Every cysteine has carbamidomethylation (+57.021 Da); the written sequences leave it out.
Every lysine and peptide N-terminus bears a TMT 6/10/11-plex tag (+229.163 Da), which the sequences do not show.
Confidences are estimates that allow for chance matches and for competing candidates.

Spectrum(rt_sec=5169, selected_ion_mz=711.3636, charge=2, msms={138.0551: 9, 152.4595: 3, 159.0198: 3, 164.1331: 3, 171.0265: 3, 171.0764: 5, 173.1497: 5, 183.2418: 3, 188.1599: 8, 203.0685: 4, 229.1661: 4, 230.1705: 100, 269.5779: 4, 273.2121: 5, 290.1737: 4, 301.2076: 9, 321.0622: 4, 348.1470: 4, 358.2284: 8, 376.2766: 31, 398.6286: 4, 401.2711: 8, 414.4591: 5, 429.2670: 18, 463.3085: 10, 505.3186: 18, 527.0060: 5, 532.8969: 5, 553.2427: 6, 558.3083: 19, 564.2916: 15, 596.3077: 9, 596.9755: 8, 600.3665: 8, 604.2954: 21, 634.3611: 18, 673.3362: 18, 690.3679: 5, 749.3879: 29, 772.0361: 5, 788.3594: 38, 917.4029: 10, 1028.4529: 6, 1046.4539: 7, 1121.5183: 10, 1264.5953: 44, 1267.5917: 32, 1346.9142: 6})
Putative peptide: AGAEDDEEK
Certainty: near certain, 99%
Not ruled out: none found
Elemental formula: C53[13C]8H98N12[15N]2O24
Calculated mass: 1420.7087 Da
Precursor error: +2.7 ppm
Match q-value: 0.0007
Protein: Zinc finger CCCH domain-containing protein 18 (ZC3H18, Q86VM9)
Residues: 150-158
Organism: Homo sapiens
Neutral mass: 1420.713 Da
Ions assigned:
* 376.2766 = y1
* 505.3186 = y2
* 634.3611 = y3
* 749.3879 = y4
* 1121.5183 = y8
* 301.2076 = b1
* 358.2284 = b2
* 429.2670 = b3
* 558.3083 = b4
* 673.3362 = b5
* 788.3594 = b6
* 917.4029 = b7
* 1046.4539 = b8
* 273.2121 = a1
* 401.2711 = a3
* 230.1705 = tag ion

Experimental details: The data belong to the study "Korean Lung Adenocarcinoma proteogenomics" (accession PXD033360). The sample was taken from Homo sapiens. Cleaved with trypsin. Which instrument and fragmentation? Q Exactive and HCD.